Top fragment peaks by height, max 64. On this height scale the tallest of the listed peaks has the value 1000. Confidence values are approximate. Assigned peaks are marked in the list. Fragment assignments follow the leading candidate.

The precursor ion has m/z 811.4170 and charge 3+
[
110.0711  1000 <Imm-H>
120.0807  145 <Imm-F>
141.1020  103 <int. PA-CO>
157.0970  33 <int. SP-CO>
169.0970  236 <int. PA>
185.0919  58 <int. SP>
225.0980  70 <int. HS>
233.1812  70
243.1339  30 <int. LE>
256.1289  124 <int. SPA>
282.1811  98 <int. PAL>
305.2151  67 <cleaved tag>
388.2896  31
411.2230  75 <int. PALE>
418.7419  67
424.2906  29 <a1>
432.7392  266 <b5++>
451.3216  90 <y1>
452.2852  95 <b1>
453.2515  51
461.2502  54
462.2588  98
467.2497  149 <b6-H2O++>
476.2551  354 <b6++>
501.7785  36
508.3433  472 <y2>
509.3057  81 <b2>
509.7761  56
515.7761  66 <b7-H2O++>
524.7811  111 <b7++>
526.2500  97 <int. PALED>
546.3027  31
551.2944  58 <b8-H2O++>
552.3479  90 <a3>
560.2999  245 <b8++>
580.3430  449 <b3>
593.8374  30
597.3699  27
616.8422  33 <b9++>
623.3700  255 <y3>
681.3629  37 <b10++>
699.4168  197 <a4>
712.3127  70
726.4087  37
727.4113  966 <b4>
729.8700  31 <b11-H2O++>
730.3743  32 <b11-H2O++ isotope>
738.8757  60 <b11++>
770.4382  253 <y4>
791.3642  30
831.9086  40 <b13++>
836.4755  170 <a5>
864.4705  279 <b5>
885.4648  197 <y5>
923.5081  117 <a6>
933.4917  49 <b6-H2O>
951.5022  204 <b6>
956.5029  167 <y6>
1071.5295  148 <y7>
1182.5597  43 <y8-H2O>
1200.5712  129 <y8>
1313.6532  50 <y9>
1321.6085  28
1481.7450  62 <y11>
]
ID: [TMTpro]-FGAFHSPALEDADFDGK[TMTpro]
Confidence in the match: almost certain, 99%
Modifications: a TMTpro tag on the N-terminus and a TMTpro tag on K17
Elemental formula: C99[13C]14H164N22[15N]4O33
Precursor error: -0.6 ppm
Backbone bonds with an ion: 16 of 16
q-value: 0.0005

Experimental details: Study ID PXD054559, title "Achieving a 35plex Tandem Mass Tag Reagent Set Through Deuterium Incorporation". Sample species: Homo sapiens. The sample: material: cells. Digestion: trypsin. Ions fragmented via HCD.